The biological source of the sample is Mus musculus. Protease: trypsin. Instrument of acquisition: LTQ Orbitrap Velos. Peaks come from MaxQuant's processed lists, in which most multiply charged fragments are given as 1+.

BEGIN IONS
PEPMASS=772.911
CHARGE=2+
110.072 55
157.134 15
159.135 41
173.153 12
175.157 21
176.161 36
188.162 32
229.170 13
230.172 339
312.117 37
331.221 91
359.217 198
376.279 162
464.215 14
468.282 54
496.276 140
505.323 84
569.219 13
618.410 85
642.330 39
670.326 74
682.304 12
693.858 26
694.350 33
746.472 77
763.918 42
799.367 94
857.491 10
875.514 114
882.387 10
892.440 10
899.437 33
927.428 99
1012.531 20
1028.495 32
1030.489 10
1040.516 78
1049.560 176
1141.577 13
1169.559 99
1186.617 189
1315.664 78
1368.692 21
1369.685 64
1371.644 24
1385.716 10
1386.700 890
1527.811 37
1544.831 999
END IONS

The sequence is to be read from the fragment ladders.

For precursor m/z 772.911 and charge 2+: neutral mass 1543.807 Da.

y series read C-terminus first; origin at water plus a proton (19.018):
y1 376.279: +357.261 = K(+229.16)
y2 505.323: +129.044 = E
y3 618.410: +113.087 = L/I
y4 746.472: +128.062 = Q
y5 875.514: +129.042 = E
y6 1049.560: +174.046 = C(+71.04)
y7 1186.617: +137.057 = H
From the last y ion to the whole peptide (MH+): 358.20 = E with the terminal +229.16

b series, N-terminal end first, starting from the mass of a proton (1.007):
b1 359.217: +358.210 = E with the terminal +229.16
b2 496.276: +137.059 = H
b3 670.326: +174.050 = C(+71.04)
b4 799.367: +129.041 = E
b5 927.428: +128.061 = Q
b6 1040.516: +113.088 = L/I
b7 1169.559: +129.043 = E
What remains between the final b ion and the whole peptide (MH+, less water)? 357.25 = K(+229.16)

The matching sequence is [TMT6plex]-EHC[Propionamide]EQLEK[TMT6plex], which has a calculated mass of 1543.807 Da. The steps do not tell L from I, so the letters chosen there are not shown by the ladders.

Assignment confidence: very high, 99%
Interpreted peaks: 376.279 [y1], 505.323 [y2], 618.410 [y3], 746.472 [y4], 875.514 [y5], 1049.560 [y6], 1186.617 [y7], 359.217 [b1], 496.276 [b2], 670.326 [b3], 799.367 [b4], 927.428 [b5], 464.215 [b5^2+], 1040.516 [b6], 1169.559 [b7], 331.221 [a1], 468.282 [a2], 642.330 [a3], 899.437 [a5], 763.918 [parent-18^2+], 1544.831 [parent], 312.117 [internal-HC[Propionamide]], 569.219 [internal-HC[Propionamide]EQ], 110.072 [imm H], 230.172 [tag ion]